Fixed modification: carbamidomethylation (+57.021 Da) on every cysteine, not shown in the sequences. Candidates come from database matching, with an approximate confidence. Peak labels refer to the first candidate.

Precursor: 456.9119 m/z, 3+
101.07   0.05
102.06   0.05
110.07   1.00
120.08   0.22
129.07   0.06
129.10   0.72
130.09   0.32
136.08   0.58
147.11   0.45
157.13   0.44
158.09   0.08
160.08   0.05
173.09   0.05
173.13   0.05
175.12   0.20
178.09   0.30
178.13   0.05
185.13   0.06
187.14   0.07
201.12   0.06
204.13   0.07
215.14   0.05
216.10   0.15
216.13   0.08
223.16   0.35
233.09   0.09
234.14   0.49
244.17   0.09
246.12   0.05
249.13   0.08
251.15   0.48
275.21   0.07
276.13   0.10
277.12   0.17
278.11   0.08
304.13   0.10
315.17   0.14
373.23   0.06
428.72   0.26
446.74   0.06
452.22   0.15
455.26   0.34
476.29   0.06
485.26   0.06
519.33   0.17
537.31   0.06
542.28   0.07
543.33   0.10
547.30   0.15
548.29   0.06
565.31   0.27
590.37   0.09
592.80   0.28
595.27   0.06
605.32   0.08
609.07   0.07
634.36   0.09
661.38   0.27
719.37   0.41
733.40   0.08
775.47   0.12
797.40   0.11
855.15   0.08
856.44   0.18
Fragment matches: y1 +R = 175.12, y4 +TLS = 476.29, y5 +E = 605.32, y6 +N = 719.37, y7 +H = 856.44, y7++ = 428.72, y8++ +L = 485.26, y9++ +N = 542.28, y10++ +T = 592.80, b2 +AL = 185.13, y1-NH3 = 158.09, a2 = 157.13, immonium E = 102.06, immonium H = 110.07
Top candidate: ALTNLHNETLSR
Certainty: 99%
PTMs: none
Mass error: -1.4 ppm
Explained intensity: 29%
Bond coverage: 8 of 11
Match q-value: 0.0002
Source protein: Muscle-specific protein 300 kDa (Msp300, M9MRD1)
Location: 11153-11164
Taxon: Drosophila melanogaster

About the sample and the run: Sample organism: Drosophila melanogaster. Digestion protease: trypsin. Data were collected on Q Exactive.